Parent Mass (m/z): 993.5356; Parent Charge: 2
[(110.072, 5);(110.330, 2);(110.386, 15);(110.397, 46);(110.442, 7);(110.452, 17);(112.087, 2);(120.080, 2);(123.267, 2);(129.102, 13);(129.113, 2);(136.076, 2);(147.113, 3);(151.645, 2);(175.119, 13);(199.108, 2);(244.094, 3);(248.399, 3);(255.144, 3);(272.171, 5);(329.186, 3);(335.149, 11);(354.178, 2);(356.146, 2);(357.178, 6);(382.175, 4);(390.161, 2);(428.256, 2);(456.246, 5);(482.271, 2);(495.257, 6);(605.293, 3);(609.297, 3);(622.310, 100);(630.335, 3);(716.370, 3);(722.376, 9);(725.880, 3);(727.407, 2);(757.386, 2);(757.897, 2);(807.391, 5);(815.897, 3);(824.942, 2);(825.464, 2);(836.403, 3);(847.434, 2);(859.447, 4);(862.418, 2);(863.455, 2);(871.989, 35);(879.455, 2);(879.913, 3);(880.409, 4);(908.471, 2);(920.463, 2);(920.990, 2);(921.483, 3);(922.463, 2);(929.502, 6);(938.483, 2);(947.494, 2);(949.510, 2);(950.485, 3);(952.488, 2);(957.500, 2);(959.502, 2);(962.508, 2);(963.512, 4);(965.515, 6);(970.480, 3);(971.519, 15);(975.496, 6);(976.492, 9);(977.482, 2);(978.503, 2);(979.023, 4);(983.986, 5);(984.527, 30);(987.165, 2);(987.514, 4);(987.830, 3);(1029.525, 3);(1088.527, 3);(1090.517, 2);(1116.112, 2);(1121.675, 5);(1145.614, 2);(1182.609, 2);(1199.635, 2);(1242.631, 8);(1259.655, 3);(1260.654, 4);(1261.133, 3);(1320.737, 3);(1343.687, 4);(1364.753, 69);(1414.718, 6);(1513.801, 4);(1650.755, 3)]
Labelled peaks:
y1 175.119
y4 622.310
y6 836.403
y10 1259.655
y10++ 630.335
y12++ 716.370
y15++ 871.989
y16++ 929.502
b3 244.094
b4 357.178
b5 456.246
b8 727.407
b14 1364.753
b16++ 824.942
y10-NH3 1242.631
y11-NH3 1343.687
y12-NH3 1414.718
y13-NH3 1513.801
y16-NH3++ 920.990
b10-H2O 863.455
parent-H2O++ 984.527
int TP 199.108
imm. H 110.072
imm. R-NH3 112.087
imm. F 120.080
imm. R 129.113
imm. Y 136.076
y10 isotope 1260.654
Best hit: GADIVVATPGRLVDHFYR
Posterior probability: 0.99
Modified residues: none
Cleavages seen: 10 of 17
Protein's organism: Akkermansia muciniphila
Measured neutral mass: 1985.057 Da

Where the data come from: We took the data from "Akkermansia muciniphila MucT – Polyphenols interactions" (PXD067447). Material from Akkermansia muciniphila ATCC BAA-835 was analysed. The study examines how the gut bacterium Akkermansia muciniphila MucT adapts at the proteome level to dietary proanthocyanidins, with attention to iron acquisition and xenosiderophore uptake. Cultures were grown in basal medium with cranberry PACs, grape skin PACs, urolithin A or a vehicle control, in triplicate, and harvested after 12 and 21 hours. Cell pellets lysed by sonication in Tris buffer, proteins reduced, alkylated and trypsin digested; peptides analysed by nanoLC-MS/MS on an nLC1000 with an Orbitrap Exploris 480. The sample: strain: MucT (ATCC BAA-835); material: cells; medium: basal medium; treatment: vehicle control; time: 21 h. The digesting enzyme was trypsin. Instrument and fragmentation method: Orbitrap Exploris 480, HCD.